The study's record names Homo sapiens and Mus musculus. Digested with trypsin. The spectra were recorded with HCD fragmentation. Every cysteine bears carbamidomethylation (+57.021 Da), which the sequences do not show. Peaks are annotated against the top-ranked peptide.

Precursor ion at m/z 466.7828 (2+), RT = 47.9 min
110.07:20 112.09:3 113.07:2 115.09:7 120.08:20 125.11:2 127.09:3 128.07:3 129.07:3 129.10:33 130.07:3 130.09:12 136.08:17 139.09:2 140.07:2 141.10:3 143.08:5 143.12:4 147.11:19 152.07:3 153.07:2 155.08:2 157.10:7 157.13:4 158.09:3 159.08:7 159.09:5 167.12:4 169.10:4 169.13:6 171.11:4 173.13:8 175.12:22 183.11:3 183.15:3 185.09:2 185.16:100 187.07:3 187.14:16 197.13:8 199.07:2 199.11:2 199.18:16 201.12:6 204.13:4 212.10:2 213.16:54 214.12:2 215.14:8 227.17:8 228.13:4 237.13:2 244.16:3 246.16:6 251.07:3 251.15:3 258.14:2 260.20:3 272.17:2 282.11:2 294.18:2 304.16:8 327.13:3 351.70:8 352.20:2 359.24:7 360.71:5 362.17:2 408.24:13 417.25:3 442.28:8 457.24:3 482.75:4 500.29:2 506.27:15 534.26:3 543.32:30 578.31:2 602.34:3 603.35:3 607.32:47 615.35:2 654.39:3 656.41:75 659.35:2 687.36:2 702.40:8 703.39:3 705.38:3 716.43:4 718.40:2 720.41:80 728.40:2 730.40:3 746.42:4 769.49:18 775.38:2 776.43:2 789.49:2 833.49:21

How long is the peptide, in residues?
Residue count: 8.

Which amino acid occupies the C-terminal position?
Arginine (R)

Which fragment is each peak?
175.12 (y1), 246.16 (y2), 359.24 (y3), 506.27 (y4), 607.32 (y5), 304.16 (y5++), 720.41 (y6), 360.71 (y6++), 833.49 (y7), 417.25 (y7++), 213.16 (b2), 158.09 (y1-NH3), 442.28 (y4-CH4SO), 543.32 (y5-CH4SO), 272.17 (y5-CH4SO++), 656.41 (y6-CH4SO), 702.40 (y6-H2O), 351.70 (y6-H2O++), 769.49 (y7-CH4SO), 185.16 (a2), 187.14 (int LT-CO), 197.13 (int LT-H2O), 199.18 (int LL-CO), 215.14 (int LT), 227.17 (int LL), 362.17 (int LTM(ox)), 112.09 (Imm-R-NH3)

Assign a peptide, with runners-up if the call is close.
VLLTM(ox)IAR (confidence 0.99)

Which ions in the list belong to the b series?
b2.

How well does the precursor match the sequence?
theoretical_mz=466.7835; error=-1.5 ppm.

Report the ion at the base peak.
m/z 185.16 is a2: the first 2 residues (VL), charge 1+, minus CO.